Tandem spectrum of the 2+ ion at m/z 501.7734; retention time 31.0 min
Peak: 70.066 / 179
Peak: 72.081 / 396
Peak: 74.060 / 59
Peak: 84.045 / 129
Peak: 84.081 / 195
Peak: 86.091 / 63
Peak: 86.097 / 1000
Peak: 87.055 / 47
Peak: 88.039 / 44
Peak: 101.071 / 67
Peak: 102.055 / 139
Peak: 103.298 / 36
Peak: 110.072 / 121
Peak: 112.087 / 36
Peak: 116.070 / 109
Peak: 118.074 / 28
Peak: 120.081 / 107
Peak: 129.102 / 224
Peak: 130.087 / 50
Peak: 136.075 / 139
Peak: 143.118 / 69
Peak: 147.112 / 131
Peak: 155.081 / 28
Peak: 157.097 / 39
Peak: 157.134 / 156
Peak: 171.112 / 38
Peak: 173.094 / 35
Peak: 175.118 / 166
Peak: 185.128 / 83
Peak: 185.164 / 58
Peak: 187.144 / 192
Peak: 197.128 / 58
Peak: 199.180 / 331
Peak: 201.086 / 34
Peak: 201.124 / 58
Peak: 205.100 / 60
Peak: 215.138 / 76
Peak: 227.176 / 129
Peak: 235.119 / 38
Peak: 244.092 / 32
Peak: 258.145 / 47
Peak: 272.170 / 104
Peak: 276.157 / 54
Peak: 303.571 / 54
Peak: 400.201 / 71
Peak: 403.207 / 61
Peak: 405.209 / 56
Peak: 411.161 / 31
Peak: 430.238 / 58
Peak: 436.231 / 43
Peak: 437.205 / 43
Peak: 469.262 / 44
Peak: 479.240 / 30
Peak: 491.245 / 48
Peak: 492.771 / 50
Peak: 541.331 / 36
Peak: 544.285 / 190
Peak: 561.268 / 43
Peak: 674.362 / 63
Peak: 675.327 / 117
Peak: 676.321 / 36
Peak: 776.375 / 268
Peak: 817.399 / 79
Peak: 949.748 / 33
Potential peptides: {"LLTMNSAPR": "very strong"}
Modifications: none; Chemical formula: C42H75N13O13S; Calculated mass: 1001.5328 Da; Error: -0.6 ppm; Explained intensity: 42%; Measured neutral mass: 1001.532 Da; Order not shown by the fragments: S6-A7
Labelled peaks: 70.07 immonium P; 74.06 immonium T; 86.10 immonium L/I; 87.06 immonium N; 112.09 immonium R-17; 175.12 y1; 199.18 a2; 227.18 b2; 272.17 y2; 430.24 y4; 436.23 y8-18(2+); 492.77 p-18(2+); 544.29 y5; 675.33 y6; 776.38 y7

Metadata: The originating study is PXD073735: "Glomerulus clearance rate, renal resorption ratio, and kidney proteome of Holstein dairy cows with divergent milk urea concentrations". The sample is from Bos taurus. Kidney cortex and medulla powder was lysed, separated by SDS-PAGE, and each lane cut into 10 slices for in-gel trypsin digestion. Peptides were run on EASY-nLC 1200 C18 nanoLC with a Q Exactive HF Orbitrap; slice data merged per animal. Sample details: strain: German Holstein; material: kidney cortex and medulla; medium: total mixed ration, 15% crude protein. The peptides come from proteins digested with trypsin. Data were collected on Q Exactive HF.